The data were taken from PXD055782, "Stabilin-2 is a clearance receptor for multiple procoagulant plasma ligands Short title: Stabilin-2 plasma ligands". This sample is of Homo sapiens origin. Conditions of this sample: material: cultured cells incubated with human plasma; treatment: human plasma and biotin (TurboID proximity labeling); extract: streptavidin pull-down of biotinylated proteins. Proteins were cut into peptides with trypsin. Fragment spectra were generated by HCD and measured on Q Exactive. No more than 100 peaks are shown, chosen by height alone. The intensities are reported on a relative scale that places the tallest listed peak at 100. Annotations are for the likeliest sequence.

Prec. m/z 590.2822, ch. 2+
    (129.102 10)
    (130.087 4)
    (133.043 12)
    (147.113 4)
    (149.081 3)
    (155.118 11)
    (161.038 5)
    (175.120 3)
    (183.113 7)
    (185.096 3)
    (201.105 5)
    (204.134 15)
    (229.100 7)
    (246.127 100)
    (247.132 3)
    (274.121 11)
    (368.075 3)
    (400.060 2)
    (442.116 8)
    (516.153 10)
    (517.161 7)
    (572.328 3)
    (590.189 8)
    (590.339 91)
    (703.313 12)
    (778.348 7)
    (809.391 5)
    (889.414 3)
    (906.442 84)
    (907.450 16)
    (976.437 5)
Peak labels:
  147.113 y1
  204.134 y2
  809.391 y7
  906.442 y8
  274.121 b2
  976.437 b8
  129.102 y1-H2O
  130.087 y1-NH3
  889.414 y8-NH3
  133.043 a1
  246.127 a2
  703.313 int PNYRGD
  247.132 a2 iso1
  907.450 y8 iso1
First choice: C[+57.0215]LPNYRGDGK
Estimated confidence: high, 90%
Mods: carbamidomethylation on C1 | Calculated mass: 1178.5502 Da | Backbone bonds with an ion: 4 of 9 | From protein: Stabilin-2 (STAB2, Q8WWQ8) | Protein positions: 224-233 | Stretches of unproven order: C1-L2, N4-D8